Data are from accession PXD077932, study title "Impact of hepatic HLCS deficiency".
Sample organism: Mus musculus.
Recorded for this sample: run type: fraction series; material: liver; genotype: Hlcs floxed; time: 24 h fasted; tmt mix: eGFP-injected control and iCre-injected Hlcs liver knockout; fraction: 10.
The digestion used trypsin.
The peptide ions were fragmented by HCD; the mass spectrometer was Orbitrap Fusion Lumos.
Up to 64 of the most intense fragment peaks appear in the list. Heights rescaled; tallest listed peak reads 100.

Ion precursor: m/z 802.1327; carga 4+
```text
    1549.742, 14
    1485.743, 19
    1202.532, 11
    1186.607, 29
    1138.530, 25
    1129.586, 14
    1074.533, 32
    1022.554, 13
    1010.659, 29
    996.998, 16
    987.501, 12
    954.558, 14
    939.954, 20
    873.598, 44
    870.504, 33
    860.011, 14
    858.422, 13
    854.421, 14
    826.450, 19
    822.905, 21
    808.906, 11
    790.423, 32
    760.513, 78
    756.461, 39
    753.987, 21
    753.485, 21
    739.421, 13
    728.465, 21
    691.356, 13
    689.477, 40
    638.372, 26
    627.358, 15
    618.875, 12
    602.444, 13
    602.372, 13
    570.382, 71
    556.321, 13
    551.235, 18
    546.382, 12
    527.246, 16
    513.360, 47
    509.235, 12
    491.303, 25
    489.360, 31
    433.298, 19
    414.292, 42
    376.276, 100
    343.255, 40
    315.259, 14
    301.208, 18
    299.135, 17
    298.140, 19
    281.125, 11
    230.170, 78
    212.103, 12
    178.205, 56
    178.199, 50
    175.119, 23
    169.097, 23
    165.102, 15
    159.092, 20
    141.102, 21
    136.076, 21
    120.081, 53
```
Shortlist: {"(tmt)-ALVGWNSGDGVFC(cam)PGGSISNM(ox)YAM(ox)NLAR": "90%"}
Formula: C135[13C]4H214N37[15N]O43S3
Calculated mass: 3204.4994 Da
Precursor mass error: +0.7 ppm
Matched intensity: 40%
Backbone bonds with an ion: 12 of 27
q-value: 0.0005
Explained peaks:
```text
    1549.742, 14 y15-CH4SO
    1485.743, 19 n/a
    1202.532, 11 y10
    1186.607, 29 b10
    1138.530, 25 y10-CH4SO
    1129.586, 14 b9
    1074.533, 32 n/a
    1022.554, 13 n/a
    1010.659, 29 n/a
    996.998, 16 n/a
    987.501, 12 n/a
    954.558, 14 n/a
    939.954, 20 n/a
    873.598, 44 n/a
    870.504, 33 b6
    860.011, 14 n/a
    858.422, 13 n/a
    854.421, 14 y7
    826.450, 19 n/a
    822.905, 21 n/a
    808.906, 11 n/a
    790.423, 32 y7-CH4SO
    760.513, 78 n/a
    756.461, 39 b5
    753.987, 21 n/a
    753.485, 21 n/a
    739.421, 13 n/a
    728.465, 21 a5
    691.356, 13 y6
    689.477, 40 n/a
    638.372, 26 n/a
    627.358, 15 y6-CH4SO
    618.875, 12 n/a
    602.444, 13 n/a
    602.372, 13 n/a
    570.382, 71 b4
    556.321, 13 y5-CH4SO
    551.235, 18 n/a
    546.382, 12 n/a
    527.246, 16 n/a
    513.360, 47 b3
    509.235, 12 n/a
    491.303, 25 n/a
    489.360, 31 n/a
    433.298, 19 n/a
    414.292, 42 b2
    376.276, 100 n/a
    343.255, 40 n/a
    315.259, 14 n/a
    301.208, 18 b1
    299.135, 17 internal-PGGS
    298.140, 19 n/a
    281.125, 11 n/a
    230.170, 78 tag ion
    212.103, 12 internal-PGG
    178.205, 56 n/a
    178.199, 50 n/a
    175.119, 23 y1
    169.097, 23 n/a
    165.102, 15 n/a
    159.092, 20 Imm-W
    141.102, 21 n/a
    136.076, 21 Imm-Y
    120.081, 53 Imm-F
```